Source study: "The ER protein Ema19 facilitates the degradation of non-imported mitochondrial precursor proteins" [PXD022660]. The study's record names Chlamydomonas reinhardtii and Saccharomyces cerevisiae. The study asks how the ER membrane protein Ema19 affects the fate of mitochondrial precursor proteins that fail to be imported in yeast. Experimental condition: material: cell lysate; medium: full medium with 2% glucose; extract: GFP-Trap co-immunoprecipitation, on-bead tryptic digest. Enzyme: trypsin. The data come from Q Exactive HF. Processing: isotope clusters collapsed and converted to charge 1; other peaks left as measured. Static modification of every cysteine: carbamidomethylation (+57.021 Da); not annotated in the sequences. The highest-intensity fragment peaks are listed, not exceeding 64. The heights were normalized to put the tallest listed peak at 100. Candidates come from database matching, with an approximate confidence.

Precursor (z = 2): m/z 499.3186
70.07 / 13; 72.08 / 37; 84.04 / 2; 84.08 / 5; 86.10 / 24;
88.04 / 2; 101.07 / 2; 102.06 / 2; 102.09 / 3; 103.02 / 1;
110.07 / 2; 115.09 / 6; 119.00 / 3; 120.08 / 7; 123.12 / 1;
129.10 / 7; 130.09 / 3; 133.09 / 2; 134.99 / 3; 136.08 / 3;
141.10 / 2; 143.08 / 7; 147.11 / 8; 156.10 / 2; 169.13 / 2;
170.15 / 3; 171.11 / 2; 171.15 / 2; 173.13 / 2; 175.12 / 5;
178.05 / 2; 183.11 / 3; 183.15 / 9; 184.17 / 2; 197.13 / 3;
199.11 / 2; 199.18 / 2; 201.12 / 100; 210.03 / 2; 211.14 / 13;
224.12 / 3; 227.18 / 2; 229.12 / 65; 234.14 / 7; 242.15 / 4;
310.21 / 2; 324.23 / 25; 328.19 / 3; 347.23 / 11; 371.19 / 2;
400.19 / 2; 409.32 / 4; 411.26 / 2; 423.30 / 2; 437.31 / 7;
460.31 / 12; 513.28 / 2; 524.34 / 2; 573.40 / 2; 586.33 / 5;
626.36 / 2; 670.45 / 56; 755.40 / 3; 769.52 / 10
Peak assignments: [(201.12, "a2"), (229.12, "b2"), (670.45, "y6"), (72.08, "imm(V)"), (324.23, "int(PIL)"), (86.10, "imm(L/I)"), (211.14, "int(PI)"), (70.07, "imm(P)"), (460.31, "y4"), (347.23, "y3"), (769.52, "y7"), (183.15, "int(PI-CO)"), (147.11, "y1"), (437.31, "int(PILL)"), (129.10, "y1-H2O"), (234.14, "y2"), (84.08, "imm(K-NH3)"), (130.09, "y1-NH3"), (197.13, "int(VP)"), (328.19, "b3"), (199.18, "int(IL-CO)"), (423.30, "int(IVPI)"), (169.13, "int(VP-CO)"), (524.34, "int(PILLS)"), (227.18, "int(IL)"), (310.21, "int(IVP)"), (88.04, "a1"), (573.40, "y5")]
Likeliest peptide: DIVPILLSK
Estimated confidence: very strong, 99%
Modifications: none; Chemical formula: C47H84N10O13; Mass error: +0.7 ppm; Intensity explained: 81%; Cleavages seen: 7 of 8; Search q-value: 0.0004; Organism: Saccharomyces cerevisiae; Neutral mass: 996.623 Da